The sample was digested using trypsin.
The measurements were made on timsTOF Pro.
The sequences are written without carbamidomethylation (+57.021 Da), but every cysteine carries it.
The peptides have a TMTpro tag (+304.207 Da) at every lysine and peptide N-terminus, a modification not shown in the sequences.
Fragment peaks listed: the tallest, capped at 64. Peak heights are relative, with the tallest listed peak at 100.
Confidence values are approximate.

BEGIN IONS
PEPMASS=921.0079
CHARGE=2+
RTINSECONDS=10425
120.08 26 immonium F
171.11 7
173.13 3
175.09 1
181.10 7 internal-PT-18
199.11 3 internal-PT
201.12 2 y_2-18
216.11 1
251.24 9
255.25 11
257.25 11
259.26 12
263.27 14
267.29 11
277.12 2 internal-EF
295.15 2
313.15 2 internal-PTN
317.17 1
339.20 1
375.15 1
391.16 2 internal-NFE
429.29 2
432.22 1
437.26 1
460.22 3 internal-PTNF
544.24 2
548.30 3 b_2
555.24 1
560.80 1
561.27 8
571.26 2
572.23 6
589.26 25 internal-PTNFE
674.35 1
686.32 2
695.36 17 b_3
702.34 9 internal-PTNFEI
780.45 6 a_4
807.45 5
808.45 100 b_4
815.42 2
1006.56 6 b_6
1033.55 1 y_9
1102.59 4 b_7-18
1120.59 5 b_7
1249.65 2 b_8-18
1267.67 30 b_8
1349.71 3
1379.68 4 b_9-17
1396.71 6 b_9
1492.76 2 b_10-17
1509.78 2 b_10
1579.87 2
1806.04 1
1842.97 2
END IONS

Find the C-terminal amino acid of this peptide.
Leucine or isoleucine, written L/I.

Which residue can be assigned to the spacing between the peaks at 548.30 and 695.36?
The step is 147.06; phenylalanine (F) has residue mass 147.07 and matches it.

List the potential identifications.
NEFIPTNFEILSL [99%]

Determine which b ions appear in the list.
b2, b3, b4, b6, b7, b8, b9 and b10.

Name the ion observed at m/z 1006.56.
Ion: b_6. m/z: 1006.56. Corresponds to the first 6 residues (NEFIPT), charge 1+.

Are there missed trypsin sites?
There are none.